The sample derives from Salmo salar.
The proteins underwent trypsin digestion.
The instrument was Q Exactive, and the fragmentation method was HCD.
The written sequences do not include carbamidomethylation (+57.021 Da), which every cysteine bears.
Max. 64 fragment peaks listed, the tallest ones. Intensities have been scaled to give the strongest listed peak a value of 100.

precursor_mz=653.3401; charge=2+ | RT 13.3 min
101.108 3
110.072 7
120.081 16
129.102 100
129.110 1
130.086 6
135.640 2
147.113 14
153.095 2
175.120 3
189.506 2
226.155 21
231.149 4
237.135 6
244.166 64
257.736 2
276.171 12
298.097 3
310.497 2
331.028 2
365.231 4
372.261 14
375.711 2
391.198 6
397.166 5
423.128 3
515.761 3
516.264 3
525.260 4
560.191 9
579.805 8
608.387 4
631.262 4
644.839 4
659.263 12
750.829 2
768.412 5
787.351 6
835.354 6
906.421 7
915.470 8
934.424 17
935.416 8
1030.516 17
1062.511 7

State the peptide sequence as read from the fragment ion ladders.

The precursor ion at m/z 653.3401 carries charge 2+, so its neutral mass is 1304.666 Da.

y-ion series, C-terminus onward, starting at 19.018 (water plus a proton):
y1 147.113: +128.095 = K
y2 244.166: +97.053 = P
y3 372.261: +128.095 = K
y5 608.387: +236.126 = a mass that would fit H + V
y6 768.412: +160.025 = C(+57.02)
y8 1030.516: +262.104 = a mass that would fit D + F
Between the last y ion and the whole peptide (MH+): 275.16 = a mass that would fit F + K

The b series goes from the N-terminus, and its starting value is a proton (1.007):
b2 276.171: +275.164 = a mass that would fit F + K
b3 391.198: +115.027 = D
b? 835.354: +444.156 = a stretch of undetermined residues
b? 934.424: +99.070 = V
b? 1062.511: +128.087 = K
Delta (MH+ - H2O - last b): 225.15 = a mass that would fit K + P

The complement of y 768.412 lies 147.07 from b 391.198: F
The complement of y 608.387 lies 137.06 from b 835.354: H

Together the steps give [gap 275.164]DFCHVKPK, with each open stretch written as its mass.

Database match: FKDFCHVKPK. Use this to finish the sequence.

Gap 275.164 -> FK (275.163)
Its calculated mass is 1304.670 Da, and the precursor gives 1304.666.

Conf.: confident, 99%
Fragment annotation:
m/z 147.11: y1+
m/z 244.17: y2+
m/z 372.26: y3+
m/z 608.39: y5+
m/z 768.41: y6+
m/z 1030.52: y8+
m/z 515.76: y8++
m/z 579.81: y9++
m/z 276.17: b2+
m/z 391.20: b3+
m/z 835.35: b6+
m/z 934.42: b7+
m/z 1062.51: b8+
m/z 129.10: y1-H2O+
m/z 130.09: y1-NH3+
m/z 226.16: y2-H2O+
m/z 644.84: precursor-NH3++
m/z 237.14: internal HV
m/z 298.10: internal CH
m/z 365.23: internal HVK
m/z 397.17: internal CHV
m/z 525.26: internal CHVK
m/z 560.19: internal DFCH
m/z 101.11: immonium K
m/z 110.07: immonium H
m/z 120.08: immonium F
m/z 516.26: y8++ isotope